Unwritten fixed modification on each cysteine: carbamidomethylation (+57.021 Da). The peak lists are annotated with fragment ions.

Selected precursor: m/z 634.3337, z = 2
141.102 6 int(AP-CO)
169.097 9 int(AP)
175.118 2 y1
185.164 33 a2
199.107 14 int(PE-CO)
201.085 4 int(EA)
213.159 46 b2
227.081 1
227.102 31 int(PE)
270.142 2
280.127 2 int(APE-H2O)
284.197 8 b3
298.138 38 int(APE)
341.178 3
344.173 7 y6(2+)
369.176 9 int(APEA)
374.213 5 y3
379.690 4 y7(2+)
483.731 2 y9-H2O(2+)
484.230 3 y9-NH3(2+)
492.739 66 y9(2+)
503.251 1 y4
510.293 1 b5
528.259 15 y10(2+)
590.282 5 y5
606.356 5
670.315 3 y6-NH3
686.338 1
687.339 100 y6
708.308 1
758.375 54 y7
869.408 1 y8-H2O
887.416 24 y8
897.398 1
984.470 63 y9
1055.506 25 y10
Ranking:
- LVAPEAPSEQAR, probability 99%
Modified residues: none
Molecular formula: C54H90N16O19
Mass error: -3.1 ppm
Intensity explained: 98%
Bond coverage: 9 of 11
Source protein: Ubiquitin carboxyl-terminal hydrolase MINDY-3 (MINDY3, Q9H8M7)
Position in protein: 298-309
Order not shown by the fragments: L1-V2, Q10-A11

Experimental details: Organism: Homo sapiens. Peptide fragmentation: HCD.